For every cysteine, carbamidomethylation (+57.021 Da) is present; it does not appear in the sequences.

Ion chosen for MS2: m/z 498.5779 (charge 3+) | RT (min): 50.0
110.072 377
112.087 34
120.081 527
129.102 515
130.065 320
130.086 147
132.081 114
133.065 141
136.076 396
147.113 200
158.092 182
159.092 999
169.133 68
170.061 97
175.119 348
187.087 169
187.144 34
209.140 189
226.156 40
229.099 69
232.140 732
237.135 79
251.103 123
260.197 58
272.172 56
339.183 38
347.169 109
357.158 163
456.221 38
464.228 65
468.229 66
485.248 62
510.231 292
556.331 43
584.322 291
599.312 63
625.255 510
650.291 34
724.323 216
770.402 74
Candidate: KPMQVWVDYDGR
Confidence: 99%
Mods: none; Molecular formula: C67H100N18O19S; Matched intensity: 58%; Backbone bonds with an ion: 9 of 11; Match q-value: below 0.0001; Measured neutral mass: 1492.712 Da; Order taken from the database: K1-P2, M3-Q4
Peak assignments:
* 112.087 = immonium R-NH3
* 136.076 = immonium Y
* 158.092 = y1-NH3+
* 159.092 = immonium W
* 175.119 = y1+
* 226.156 = b2+
* 229.099 = int. PM
* 232.140 = y2+
* 339.183 = b3-H2O+
* 347.169 = y3+
* 357.158 = int. PMQ
* 468.229 = b4-NH3+
* 485.248 = b4+
* 510.231 = y4+
* 556.331 = a5+
* 584.322 = b5+
* 625.255 = y5+
* 724.323 = y6+
* 770.402 = b6+

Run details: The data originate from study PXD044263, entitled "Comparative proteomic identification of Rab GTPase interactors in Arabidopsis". The biological material was derived from Arabidopsis thaliana. Sample details: strain: Col-0; material: roots; treatment: naphthyl acetic acid; dose: 5 µM; time: 3 days after treatment (17 days growth); medium: 0.3x Murashige and Skoog, 1% sucrose, liquid; extract: anti-GFP co-immunoprecipitation of crosslinked microsomes. The digest was prepared with trypsin. Spectrometer: Q Exactive.